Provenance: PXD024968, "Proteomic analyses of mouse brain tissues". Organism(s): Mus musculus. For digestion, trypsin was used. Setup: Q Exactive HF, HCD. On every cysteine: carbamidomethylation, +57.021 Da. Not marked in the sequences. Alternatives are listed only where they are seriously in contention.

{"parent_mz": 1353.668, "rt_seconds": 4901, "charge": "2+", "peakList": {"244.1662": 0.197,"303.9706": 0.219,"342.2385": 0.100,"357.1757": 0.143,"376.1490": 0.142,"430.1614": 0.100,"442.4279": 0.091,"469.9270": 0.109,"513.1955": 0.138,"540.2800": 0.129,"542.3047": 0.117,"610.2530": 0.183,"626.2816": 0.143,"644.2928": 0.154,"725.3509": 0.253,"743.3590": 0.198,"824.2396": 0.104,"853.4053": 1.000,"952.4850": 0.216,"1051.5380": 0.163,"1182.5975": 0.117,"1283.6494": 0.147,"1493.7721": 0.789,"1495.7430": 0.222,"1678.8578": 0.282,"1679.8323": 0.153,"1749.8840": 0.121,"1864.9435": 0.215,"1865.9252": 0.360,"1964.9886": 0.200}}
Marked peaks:
y2	244.1662
int. QDL	357.1757
int. PYD	376.1490
int. ADQD	430.1614
b5-H2O	513.1955
int. PLTMV	542.3047
int. PYDAY	610.2530
b6-H2O	626.2816
b6	644.2928
b7-H2O	725.3509
b7	743.3590
y7	853.4053
y8	952.4850
y9	1051.5380
y10	1182.5975
y11	1283.6494
y13	1493.7721
y15	1678.8578
y16	1749.8840
y17	1864.9435
Call: TADQDLVVDAGQPLTMVVPYDAYPK
Confidence: 99%
Elemental formula: C121H188N28O40S
Monoisotopic mass: 2705.3258 Da
Intensity explained: 74%
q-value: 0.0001
Protein: Titin (Ttn, A2ASS6)
Species: Mus musculus
Neutral mass: 2705.321 Da